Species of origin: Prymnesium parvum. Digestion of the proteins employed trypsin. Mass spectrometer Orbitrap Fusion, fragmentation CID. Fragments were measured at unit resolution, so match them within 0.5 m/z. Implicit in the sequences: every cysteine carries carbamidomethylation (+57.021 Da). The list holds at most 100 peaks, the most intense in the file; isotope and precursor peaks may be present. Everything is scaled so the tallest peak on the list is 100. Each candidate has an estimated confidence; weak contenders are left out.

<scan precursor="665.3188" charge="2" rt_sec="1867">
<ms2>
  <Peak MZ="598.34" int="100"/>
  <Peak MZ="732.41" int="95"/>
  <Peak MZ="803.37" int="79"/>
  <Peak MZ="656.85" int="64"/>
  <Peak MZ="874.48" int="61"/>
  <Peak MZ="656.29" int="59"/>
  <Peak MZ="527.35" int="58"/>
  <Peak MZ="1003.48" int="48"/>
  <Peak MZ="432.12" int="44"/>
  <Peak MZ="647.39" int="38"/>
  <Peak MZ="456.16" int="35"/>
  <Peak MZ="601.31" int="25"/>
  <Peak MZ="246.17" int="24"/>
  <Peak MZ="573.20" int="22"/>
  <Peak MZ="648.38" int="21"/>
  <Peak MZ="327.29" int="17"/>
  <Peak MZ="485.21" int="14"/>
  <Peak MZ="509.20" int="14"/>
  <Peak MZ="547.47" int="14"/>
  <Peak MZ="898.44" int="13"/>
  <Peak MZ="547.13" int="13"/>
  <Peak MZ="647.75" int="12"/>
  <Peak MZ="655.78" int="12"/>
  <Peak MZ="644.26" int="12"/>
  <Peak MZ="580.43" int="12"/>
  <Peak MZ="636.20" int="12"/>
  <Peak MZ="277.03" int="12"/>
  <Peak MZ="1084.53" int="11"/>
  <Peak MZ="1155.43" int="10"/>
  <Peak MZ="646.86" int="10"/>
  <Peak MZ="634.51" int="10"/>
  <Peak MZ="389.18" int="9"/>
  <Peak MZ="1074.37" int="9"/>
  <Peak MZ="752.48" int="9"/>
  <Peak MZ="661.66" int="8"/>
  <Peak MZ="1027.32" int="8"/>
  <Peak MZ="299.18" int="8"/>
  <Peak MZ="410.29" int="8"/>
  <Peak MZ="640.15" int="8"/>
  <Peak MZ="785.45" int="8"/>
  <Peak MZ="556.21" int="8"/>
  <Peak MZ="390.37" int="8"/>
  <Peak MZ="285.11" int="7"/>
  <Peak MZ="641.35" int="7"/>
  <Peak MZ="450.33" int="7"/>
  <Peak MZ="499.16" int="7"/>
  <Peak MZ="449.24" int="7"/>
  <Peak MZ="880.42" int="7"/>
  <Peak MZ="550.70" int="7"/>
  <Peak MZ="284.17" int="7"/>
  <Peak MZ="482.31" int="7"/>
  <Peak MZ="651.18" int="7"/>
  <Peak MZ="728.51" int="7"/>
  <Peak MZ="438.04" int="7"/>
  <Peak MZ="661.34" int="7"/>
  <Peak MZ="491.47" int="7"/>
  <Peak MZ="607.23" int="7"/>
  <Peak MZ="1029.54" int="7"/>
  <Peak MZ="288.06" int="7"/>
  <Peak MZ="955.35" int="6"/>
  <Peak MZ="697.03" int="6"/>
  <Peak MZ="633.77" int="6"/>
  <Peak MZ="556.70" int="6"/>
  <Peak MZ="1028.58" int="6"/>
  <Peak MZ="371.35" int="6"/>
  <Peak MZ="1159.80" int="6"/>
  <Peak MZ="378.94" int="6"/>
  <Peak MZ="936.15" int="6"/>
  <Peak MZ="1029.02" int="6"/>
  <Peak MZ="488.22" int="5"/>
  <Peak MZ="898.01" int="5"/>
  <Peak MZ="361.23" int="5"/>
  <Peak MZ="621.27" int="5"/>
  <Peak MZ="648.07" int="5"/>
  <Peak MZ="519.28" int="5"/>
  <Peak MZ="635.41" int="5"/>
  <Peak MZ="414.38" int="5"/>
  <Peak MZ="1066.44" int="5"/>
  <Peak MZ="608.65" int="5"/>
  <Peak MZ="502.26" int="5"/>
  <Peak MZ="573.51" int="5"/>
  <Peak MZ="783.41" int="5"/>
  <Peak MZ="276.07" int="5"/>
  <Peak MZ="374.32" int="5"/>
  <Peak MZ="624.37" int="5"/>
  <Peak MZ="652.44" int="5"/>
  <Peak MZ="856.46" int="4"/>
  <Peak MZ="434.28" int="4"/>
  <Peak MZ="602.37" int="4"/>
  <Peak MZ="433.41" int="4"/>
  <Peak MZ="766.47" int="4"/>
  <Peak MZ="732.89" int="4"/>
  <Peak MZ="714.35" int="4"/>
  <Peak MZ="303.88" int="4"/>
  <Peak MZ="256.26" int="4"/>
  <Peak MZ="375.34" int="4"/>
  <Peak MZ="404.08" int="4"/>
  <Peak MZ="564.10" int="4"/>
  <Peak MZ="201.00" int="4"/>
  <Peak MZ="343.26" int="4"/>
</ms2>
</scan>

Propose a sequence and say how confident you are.
LAAAEAAANDGEAR, almost certain

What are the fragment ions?
| m/z | ion |
|---|---|
| 246.17 | y(2) |
| 432.12 | y(4) |
| 547.47 | y(5) |
| 661.34 | y(6) |
| 732.41 | y(7) |
| 803.37 | y(8) |
| 874.48 | y(9) |
| 1003.48 | y(10) |
| 1074.37 | y(11) |
| 573.20 | y(12)^2 |
| 256.26 | b(3) |
| 327.29 | b(4) |
| 456.16 | b(5) |
| 527.35 | b(6) |
| 598.34 | b(7) |
| 783.41 | b(9) |
| 898.44 | b(10) |
| 955.35 | b(11) |
| 1084.53 | b(12) |
| 1155.43 | b(13) |
| 644.26 | y(6)-17 |
| 714.35 | y(7)-18 |
| 785.45 | y(8)-18 |
| 856.46 | y(9)-18 |
| 509.20 | b(6)-18 |
| 580.43 | b(7)-18 |
| 766.47 | b(9)-17 |
| 880.42 | b(10)-18 |
| 1066.44 | b(12)-18 |
| 299.18 | a(4) |
| 656.29 | p-18^2 |